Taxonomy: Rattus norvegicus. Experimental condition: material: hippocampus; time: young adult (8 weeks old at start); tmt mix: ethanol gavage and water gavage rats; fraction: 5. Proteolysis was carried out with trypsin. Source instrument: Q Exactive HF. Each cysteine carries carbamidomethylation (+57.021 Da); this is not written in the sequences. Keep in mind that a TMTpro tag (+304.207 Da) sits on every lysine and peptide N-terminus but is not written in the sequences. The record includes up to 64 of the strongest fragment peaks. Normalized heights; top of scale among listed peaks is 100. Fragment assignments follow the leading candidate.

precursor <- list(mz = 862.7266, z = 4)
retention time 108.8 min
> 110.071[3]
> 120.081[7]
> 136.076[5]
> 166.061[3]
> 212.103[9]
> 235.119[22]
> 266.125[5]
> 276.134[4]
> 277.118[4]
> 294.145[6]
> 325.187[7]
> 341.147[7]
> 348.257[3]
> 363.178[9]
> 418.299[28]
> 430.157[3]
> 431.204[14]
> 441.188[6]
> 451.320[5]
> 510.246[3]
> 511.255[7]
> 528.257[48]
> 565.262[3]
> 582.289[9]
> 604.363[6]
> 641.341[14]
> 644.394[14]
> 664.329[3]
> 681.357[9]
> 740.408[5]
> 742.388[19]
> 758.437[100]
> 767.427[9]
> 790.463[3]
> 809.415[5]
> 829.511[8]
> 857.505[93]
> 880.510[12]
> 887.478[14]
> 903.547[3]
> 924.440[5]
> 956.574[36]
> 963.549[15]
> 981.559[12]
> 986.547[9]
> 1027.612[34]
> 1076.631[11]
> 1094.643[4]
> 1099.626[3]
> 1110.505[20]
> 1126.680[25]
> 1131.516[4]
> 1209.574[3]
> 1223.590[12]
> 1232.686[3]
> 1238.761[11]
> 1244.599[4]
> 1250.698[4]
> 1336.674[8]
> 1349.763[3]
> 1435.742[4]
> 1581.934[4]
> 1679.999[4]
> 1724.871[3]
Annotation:
m/z 294.145: y2
m/z 431.204: y3
m/z 528.257: y4
m/z 641.341: y5
m/z 740.408: y6
m/z 887.478: y7
m/z 986.547: y8
m/z 1099.626: y9
m/z 418.299: b1
m/z 644.394: b3
m/z 758.437: b4
m/z 857.505: b5
m/z 956.574: b6
m/z 1027.612: b7
m/z 1126.680: b8
m/z 276.134: y2-H2O
m/z 277.118: y2-NH3
m/z 510.246: y4-H2O
m/z 829.511: a5
m/z 212.103: internal PN
m/z 235.119: internal PH
m/z 266.125: internal HQ
m/z 325.187: internal PNL
m/z 341.147: internal PEN
m/z 363.178: internal PHQ
m/z 430.157: internal QDAD
m/z 511.255: internal PNLGE
m/z 582.289: internal PNLGEA
m/z 110.071: H immonium
m/z 120.081: F immonium
Proposed peptide: LPENVVAVPNLGEAVQDADLLVFVIPHQF - very strong, 99%
PTMs: only the fixed ones | Chemical formula: C154[13C]7H252N36[15N]2O45 | Explained intensity: 71% | Bonds covered: 15 of 28 | Cleavage: one end was not made by the enzyme | Order not shown by the fragments: P2-E3, P9-L20, Q28-F29